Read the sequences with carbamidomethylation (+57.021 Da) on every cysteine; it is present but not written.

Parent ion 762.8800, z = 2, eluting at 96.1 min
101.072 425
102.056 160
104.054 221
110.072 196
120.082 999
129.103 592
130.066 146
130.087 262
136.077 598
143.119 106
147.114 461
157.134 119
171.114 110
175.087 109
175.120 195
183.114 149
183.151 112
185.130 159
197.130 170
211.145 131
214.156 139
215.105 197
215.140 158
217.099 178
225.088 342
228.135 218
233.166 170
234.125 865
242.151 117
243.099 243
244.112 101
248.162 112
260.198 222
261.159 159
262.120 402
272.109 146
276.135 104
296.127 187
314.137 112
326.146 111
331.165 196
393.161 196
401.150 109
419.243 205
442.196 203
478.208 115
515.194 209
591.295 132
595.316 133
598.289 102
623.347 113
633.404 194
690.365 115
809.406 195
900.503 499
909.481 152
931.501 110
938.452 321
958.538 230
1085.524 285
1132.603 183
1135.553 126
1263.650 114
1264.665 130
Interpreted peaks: 147.114 [y1], 260.198 [y2], 633.404 [y5], 958.538 [y8], 1132.603 [y10], 1263.650 [y11], 262.120 [b2], 393.161 [b3], 129.103 [y1-18], 130.087 [y1-17], 244.112 [b2-18], 234.125 [a2], 326.146 [int PNN], 104.054 [M immonium], 120.082 [F immonium], 136.077 [Y immonium]
Putative IDs:
#1 NFMSSPNNPLYLK: 99%
Modified residues: none
Backbone bonds with an ion: 6 of 12
Observed mass: 1523.745 Da

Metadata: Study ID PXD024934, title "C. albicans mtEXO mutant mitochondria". Species sampled: Candida albicans. Conditions of this sample: material: isolated mitochondria; extract: FASP trypsin digest. The digesting enzyme was trypsin. MS instrument: LTQ Orbitrap Elite | fragmentation: HCD.